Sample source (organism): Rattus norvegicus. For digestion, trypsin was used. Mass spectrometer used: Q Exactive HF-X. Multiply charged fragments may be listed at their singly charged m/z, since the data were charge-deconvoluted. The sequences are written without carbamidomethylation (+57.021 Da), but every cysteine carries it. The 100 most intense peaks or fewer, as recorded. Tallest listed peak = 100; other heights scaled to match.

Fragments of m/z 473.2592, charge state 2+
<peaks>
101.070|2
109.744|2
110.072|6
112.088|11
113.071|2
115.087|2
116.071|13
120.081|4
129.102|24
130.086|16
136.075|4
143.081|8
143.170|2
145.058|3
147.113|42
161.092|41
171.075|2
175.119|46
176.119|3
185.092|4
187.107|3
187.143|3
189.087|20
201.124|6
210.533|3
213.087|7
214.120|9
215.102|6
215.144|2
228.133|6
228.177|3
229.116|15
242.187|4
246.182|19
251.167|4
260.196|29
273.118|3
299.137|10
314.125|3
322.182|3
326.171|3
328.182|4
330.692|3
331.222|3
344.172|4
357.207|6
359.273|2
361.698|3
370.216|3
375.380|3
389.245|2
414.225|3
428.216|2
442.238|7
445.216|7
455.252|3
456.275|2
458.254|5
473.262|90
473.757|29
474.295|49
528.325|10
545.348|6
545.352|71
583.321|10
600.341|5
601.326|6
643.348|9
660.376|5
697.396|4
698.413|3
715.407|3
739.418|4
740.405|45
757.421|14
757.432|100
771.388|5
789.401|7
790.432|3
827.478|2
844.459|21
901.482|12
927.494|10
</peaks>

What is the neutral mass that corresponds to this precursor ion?
Taking the proton mass 1.00728 off the m/z and then multiplying by 2 gives 944.504 Da.

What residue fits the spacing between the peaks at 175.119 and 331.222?
The gap comes to 156.103. The residue that fits is arginine (R), residue mass 156.101.

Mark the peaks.
175.119 → y(1)+
331.222 → y(2)+
545.352 → y(4)+
660.376 → y(5)+
330.692 → y(5)++
757.432 → y(6)+
844.459 → y(7)+
189.087 → b(2)+
771.388 → b(7)+
528.325 → y(4)-NH3+
643.348 → y(5)-NH3+
322.182 → y(5)-NH3++
739.418 → y(6)-H2O+
740.405 → y(6)-NH3+
370.216 → y(6)-H2O++
414.225 → y(7)-NH3++
171.075 → b(2)-H2O+
161.092 → a(2)+
473.262 → prec++
185.092 → int SP
213.087 → int PD
583.321 → int PDTLR
112.088 → immonium R-NH3

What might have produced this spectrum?
#1 TSPDTLRR: 99%

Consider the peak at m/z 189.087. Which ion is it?
That's b(2)+ at m/z 189.087, in other words the first 2 residues (TS), charge 1+.

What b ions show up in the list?
b2 and b7.

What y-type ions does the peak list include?
y1, y2, y4, y5, y6 and y7.

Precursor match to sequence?
Expected m/z 473.2592; deviation -0.1 ppm.